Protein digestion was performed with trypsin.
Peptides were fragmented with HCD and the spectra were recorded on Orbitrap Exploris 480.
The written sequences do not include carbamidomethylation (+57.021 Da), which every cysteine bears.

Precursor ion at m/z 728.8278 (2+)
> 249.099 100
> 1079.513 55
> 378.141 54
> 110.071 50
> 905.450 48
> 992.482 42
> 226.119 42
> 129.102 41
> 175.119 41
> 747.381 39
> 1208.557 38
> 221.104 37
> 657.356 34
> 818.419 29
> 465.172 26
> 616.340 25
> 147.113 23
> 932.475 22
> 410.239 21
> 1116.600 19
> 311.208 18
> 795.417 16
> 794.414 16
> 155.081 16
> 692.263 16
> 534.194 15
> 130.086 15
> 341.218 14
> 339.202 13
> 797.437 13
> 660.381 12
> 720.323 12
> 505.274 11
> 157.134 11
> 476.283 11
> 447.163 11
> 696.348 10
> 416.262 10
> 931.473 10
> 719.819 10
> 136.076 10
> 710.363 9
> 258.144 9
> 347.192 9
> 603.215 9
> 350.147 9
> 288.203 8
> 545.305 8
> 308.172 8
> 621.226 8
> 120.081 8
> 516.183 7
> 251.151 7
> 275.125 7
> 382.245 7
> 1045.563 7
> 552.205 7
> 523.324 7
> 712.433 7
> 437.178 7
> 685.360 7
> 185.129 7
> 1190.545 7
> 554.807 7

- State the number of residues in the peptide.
  Number of residues: 13.

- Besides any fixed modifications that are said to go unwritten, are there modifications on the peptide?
  Reportable modification: yes; cyclisation to pyroglutamate on the N-terminus.

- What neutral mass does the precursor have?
  It comes to 1455.641 Da, via (m/z − 1.00728) × 2.

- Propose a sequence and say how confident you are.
  #1 [Gln->pyro-Glu]-QHESSSAMAEQLR | firm, 99%

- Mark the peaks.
  * 110.071 = Imm-H
* 175.119 = y1
* 221.104 = a2
* 249.099 = b2
* 288.203 = y2
* 350.147 = a3
* 378.141 = b3
* 416.262 = y3
* 437.178 = a4
* 447.163 = b4-H2O
* 465.172 = b4
* 534.194 = b5-H2O
* 545.305 = y4
* 552.205 = b5
* 616.340 = y5
* 621.226 = b6-H2O
* 692.263 = b7-H2O
* 719.819 = precursor-H2O²⁺
* 720.323 = precursor-H2O²⁺ isotope
* 747.381 = y6
* 818.419 = y7
* 905.450 = y8
* 992.482 = y9
* 1079.513 = y10
* 1190.545 = y11-H2O
* 1208.557 = y11